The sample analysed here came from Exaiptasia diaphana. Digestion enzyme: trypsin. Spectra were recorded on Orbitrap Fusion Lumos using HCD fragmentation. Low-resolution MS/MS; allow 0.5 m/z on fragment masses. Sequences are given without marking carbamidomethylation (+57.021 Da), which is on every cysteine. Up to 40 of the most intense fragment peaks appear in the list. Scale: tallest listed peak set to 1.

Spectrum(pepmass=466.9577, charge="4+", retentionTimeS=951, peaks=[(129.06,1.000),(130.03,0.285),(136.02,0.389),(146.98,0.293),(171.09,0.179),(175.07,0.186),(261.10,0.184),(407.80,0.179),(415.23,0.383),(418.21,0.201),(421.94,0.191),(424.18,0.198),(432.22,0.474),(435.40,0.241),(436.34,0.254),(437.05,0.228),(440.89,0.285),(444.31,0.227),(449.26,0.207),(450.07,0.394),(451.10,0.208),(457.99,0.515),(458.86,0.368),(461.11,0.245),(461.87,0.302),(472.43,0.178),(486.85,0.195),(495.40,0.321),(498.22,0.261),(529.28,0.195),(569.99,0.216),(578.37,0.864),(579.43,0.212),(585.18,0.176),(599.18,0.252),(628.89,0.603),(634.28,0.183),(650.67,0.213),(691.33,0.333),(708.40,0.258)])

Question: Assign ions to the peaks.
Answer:
mz,ion
146.98,y1 +K
261.10,y2 +N
599.18,y5 +NSH
440.89,y8++ +GSH
498.22,y9++ +D
578.37,y10++ +C
708.40,y12++ +PY
175.07,b2 +SS
450.07,b4 +KF
129.06,y1-H2O
136.02,immonium Y

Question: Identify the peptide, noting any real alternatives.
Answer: SSKFPYCDGSHNSHNK
ID confidence: very strong, 99%